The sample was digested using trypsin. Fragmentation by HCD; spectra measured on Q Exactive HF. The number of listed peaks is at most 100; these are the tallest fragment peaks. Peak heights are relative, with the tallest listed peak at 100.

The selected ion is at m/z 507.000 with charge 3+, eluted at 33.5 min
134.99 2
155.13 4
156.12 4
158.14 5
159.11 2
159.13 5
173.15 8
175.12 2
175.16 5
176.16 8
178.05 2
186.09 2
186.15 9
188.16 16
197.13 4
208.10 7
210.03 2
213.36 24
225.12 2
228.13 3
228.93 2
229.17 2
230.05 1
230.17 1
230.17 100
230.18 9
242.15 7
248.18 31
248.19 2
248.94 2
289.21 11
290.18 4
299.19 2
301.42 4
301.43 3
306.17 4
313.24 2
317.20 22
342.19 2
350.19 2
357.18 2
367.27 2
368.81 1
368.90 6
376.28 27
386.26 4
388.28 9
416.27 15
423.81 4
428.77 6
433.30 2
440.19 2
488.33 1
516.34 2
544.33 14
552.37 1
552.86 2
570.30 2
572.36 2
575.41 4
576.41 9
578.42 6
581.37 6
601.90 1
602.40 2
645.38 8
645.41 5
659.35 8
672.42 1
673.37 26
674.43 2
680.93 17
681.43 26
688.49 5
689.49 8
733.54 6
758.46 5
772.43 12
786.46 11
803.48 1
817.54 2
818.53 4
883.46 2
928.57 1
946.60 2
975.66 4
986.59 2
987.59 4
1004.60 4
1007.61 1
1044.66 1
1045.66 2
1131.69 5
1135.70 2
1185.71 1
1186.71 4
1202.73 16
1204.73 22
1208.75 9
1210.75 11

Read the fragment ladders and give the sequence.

Neutral mass 1517.978 Da (precursor m/z 507.000, 3+).

With water plus a proton (19.018) as the starting point, the y ladder from the C-terminus reads:
y1 376.28: +357.26 = K(+229.16)
y2 733.54: +357.26 = K(+229.16)
y4 975.66: +242.12 = a gap, perhaps E + L/I, or N + Q
From the last y ion to the intact peptide (MH+): 543.33 = a stretch of undetermined residues

b series (read from the N-terminus; start 1.007, a proton):
b1 317.20: +316.19 = S with the terminal +229.16
b2 416.27: +99.07 = V
b3 544.33: +128.06 = Q
b4 673.37: +129.04 = E
b5 786.46: +113.09 = L/I
Subtracting water and the last b ion from MH+: 714.51 = possibly K(+229.16) + K(+229.16)

The matched peptide is (tmt)-SVQEIK(tmt)K(tmt), calculated mass 1517.975 Da. The masses do not tell L from I, so that choice is not read from the ladders.

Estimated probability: 99%
Explained peaks: 230.17 whole tag, 289.21 a1, 317.20 b1, 357.18 VQE internal, 367.27 y2^2, 376.28 y1, 388.28 a2, 416.27 b2, 423.81 y3^2, 488.33 y4^2, 516.34 a3, 544.33 b3, 552.37 y5^2, 572.36 b6^2, 601.90 y6^2, 602.40 y6^2+i, 645.38 a4, 673.37 b4, 733.54 y2, 758.46 a5, 786.46 b5, 975.66 y4